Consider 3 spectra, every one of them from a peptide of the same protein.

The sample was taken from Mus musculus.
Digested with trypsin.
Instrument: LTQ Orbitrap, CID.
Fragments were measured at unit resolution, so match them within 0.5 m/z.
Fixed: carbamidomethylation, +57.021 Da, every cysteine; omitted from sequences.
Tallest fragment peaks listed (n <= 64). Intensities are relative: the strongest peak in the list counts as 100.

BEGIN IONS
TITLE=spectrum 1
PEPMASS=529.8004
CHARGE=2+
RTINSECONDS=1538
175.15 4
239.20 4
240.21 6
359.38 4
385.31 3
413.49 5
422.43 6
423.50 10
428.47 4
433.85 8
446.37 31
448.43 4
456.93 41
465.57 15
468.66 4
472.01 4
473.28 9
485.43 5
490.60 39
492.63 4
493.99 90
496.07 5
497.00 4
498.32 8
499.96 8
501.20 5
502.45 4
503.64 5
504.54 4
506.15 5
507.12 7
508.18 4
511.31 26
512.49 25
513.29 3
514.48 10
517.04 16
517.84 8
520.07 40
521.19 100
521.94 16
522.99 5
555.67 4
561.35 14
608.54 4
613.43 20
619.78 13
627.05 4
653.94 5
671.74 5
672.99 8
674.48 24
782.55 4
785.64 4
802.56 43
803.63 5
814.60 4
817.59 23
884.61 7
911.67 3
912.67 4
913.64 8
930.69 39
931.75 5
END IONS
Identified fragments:
y1 175.15
y3 359.38
y4 446.37
y5 561.35
y6 674.48
y7 802.56
y8 930.69
b3 385.31
b4 498.32
b5 613.43
b8 884.61
y8-H2O 912.67
y8-NH3 913.64
y8-H2O++ 456.93
b2-H2O 239.20
b2-NH3 240.21
parent-H2O++ 521.19
y7 13C 803.63
y8 13C 931.75
Candidates, best first:
* KQQLDSALR [high]

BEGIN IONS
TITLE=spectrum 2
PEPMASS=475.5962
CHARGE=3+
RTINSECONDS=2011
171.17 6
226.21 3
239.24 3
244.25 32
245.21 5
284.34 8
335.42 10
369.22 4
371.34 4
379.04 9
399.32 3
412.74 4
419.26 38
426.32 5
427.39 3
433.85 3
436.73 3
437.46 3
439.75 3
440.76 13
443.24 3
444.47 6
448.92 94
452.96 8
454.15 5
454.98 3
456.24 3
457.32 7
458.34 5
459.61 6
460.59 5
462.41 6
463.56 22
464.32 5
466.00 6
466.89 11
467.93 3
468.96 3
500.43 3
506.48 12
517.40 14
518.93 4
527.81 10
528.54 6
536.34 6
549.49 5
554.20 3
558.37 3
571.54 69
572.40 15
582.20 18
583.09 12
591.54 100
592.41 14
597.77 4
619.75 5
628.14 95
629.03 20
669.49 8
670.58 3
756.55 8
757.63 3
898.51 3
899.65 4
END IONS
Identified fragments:
y2 244.25
y6 572.40
y7 669.49
y7++ 335.42
y9++ 463.56
y10++ 527.81
y11++ 571.54
y12++ 628.14
y12+++ 419.26
b2 171.17
b3 284.34
b4 371.34
b5 500.43
b7 756.55
b7++ 379.04
b12++ 591.54
y2-H2O 226.21
y7 13C 670.58
b7 13C 757.63
Candidates, best first:
* GLLSEQKPVGGDPK [high]

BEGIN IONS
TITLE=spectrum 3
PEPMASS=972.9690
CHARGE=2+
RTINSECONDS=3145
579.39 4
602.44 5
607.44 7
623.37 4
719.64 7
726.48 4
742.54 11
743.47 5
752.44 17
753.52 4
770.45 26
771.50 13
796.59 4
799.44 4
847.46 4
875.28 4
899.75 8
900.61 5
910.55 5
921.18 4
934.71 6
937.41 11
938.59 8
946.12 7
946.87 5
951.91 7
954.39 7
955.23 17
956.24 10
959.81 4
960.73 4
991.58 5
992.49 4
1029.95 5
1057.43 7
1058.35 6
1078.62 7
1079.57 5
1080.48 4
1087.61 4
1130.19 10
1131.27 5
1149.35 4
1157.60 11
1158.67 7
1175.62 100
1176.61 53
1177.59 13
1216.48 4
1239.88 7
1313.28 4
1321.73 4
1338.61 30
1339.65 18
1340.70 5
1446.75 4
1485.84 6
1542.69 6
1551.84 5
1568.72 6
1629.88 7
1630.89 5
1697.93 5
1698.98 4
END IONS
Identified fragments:
y6 719.64
y7 847.46
y8 934.71
y9 991.58
y10 1078.62
y11 1175.62
y12 1338.61
y13 1485.84
y14 1542.69
y15 1629.88
y17++ 899.75
b6 607.44
b7 770.45
b9 954.39
b15 1568.72
b16 1697.93
y11-H2O 1157.60
y12-NH3 1321.73
b7-H2O 752.44
b15-NH3 1551.84
a7 742.54
b7-H2O 13C 753.52
b7 13C 771.50
y10 13C 1079.57
y11 13C 1176.61
y12 13C 1339.65
y15 13C 1630.89
b16 13C 1698.98
Candidates, best first:
* FPASGFYPSGSQTQIETK [high]

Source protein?
Dystonin (Dst, Q91ZU6).